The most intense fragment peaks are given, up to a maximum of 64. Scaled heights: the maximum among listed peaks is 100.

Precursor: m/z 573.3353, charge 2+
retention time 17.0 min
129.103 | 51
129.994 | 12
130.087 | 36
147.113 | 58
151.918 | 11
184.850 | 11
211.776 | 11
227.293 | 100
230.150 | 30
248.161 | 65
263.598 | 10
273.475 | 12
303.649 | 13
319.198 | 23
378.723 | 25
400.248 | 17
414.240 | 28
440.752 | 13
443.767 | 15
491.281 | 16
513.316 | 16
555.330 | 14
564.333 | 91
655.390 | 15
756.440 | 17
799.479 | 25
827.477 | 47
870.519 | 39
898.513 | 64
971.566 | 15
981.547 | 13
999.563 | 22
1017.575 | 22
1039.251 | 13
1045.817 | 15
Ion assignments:
ion	m/z
y_1-H2O	129.103
y_1-NH3	130.087
y_1	147.113
y_2-H2O	230.150
y_2	248.161
y_3	319.198
b_7(2+)	378.723
b_8(2+)	414.240
b_9-H2O(2+)	440.752
y_5	491.281
b_4	513.316
prec-H2O(2+)	564.333
b_6	655.390
b_7	756.440
a_8	799.479
b_8	827.477
a_9	870.519
b_9	898.513
a_10	971.566
b_10-H2O	981.547
b_10	999.563
y_10	1017.575
Candidate peptides:
1. KRVEAATAATK (high)
Formula: C48H88N16O16; Precursor error: -0.3 ppm; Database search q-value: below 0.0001; Neutral mass: 1144.656 Da

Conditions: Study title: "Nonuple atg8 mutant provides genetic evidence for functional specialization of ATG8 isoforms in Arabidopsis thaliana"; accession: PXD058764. Organism: Arabidopsis thaliana. Sample conditions: strain: Col-0; material: seedlings, 7-day-old; extract: streptavidin pull-down of biotinylated proteins, on-bead trypsin digest. The protein sample was treated with trypsin for digestion. Instrument: Orbitrap Exploris 480; fragmentation: HCD.